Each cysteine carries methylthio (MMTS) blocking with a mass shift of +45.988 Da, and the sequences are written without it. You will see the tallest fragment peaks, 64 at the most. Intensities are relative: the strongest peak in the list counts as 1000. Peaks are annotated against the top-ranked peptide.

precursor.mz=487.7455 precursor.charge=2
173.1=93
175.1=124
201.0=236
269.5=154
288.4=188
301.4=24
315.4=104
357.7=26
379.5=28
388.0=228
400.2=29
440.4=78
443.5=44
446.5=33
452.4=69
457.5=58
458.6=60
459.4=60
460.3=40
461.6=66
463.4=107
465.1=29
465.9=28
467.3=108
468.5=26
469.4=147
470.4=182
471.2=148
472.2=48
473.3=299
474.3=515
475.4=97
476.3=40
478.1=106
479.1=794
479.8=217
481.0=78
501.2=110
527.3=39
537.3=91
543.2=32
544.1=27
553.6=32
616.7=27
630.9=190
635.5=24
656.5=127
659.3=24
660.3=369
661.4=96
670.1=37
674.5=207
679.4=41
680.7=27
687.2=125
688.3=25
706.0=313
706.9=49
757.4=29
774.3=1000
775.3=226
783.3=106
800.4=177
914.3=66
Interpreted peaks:
173.1	a2
175.1	y1
201.0	b2
452.4	y6²⁺
474.3	y3
475.4	y3 iso1
479.1	precursor-H2O²⁺
501.2	b4
660.3	y4
661.4	y4 iso1
670.1	b5-NH3
687.2	b5
688.3	b5 iso1
757.4	y5-NH3
774.3	y5
775.3	y5 iso1
783.3	b6-NH3
800.4	b6
Best hit: AENWWLR
Probability: 0.99
Also possible: none
Modified residues: none; Formula: C46H63N13O11; Theoretical neutral mass: 973.4770 Da; Precursor mass error: -0.6 ppm; Matched intensity: 51%; Backbone bonds with an ion: 6 of 6; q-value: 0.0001; Species: Bemisia tabaci; Stretches of unproven order: none

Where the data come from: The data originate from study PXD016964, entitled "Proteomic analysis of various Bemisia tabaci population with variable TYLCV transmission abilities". The sample was prepared from Bemisia tabaci. Proteolysis: trypsin. Source instrument: LTQ Orbitrap Velos. Fragment m/z values are accurate only to about 0.5.